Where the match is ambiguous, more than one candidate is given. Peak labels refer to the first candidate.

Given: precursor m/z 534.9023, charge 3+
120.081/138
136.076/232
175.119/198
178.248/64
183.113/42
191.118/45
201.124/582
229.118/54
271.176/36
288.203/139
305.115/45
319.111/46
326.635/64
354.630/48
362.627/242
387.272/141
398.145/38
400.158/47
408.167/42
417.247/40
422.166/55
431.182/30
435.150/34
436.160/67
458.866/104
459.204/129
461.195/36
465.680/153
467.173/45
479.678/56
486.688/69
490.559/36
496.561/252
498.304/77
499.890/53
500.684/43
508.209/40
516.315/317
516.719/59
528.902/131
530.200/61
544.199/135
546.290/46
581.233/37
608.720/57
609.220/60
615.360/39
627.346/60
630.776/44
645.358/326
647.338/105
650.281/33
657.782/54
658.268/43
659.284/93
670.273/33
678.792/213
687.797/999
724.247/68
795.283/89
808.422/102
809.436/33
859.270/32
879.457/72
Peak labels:
175.119 y1
288.203 y2
387.272 y3
516.315 y4
645.358 y5
808.422 y6
879.457 y7
630.776 y10^2+
659.284 y11^2+
687.797 y12^2+
458.866 y12^3+
496.561 y13^3+
229.118 b2
609.220 b6
724.247 b7
795.283 b8
271.176 y2-NH3
498.304 y4-H2O
627.346 y5-H2O
650.281 y11-H2O^2+
678.792 y12-H2O^2+
201.124 a2
528.902 p-H2O^3+
136.076 immonium Y
459.204 y12^3+ 13C
Ranked matches:
* DLGGVEDAYEEVLR with a calcium ion in place of two protons (+37.947 Da) (unlocalised) (90%)
Precursor neutral mass: 1601.685 Da

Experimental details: Sample from Moorella thermoacetica ATCC 39073. Proteins extracted with 1% SDS and 8 M urea, sonicated, trypsin digested, C18 spin column cleanup; EASY-nano-LC 1200 coupled to Orbitrap Fusion Lumos, DDA, label-free. Conditions of this sample: strain: ATCC 39073. Proteins were digested with trypsin. Fragment spectra were generated by HCD and measured on Orbitrap Fusion Lumos.